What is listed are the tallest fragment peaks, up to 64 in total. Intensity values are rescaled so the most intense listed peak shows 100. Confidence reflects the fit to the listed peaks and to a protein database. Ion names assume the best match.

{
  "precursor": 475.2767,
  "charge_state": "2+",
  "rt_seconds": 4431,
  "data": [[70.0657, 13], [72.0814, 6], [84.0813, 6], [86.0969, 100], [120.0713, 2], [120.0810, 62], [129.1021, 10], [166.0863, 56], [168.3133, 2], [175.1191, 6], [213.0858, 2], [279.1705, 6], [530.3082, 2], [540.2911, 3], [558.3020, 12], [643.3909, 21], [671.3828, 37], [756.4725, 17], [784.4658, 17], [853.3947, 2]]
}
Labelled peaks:
  166.0863 y(1) +F
  279.1705 y(2) +L
  558.3020 b(5)
  671.3828 b(6) +L
  784.4658 b(7) +L
  540.2911 b(5)-H2O
  530.3082 a(5)
  643.3909 a(6)
  756.4725 a(7)
  86.0969 L/I immonium
  120.0810 F immonium
Candidate: NRLSSLLF
Confidence: 90%
Modified residues: none
Elemental formula: C43H72N12O12
Precursor mass error: -0.4 ppm
Backbone bonds with an ion: 3 of 7
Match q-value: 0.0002
Neutral mass: 948.539 Da

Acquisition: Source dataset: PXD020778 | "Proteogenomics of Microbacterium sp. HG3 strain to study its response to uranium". Sample origin: Microbacterium sp. Experimental condition: strain: HG3. Protein digestion was performed with trypsin. Recorded on Q Exactive HF.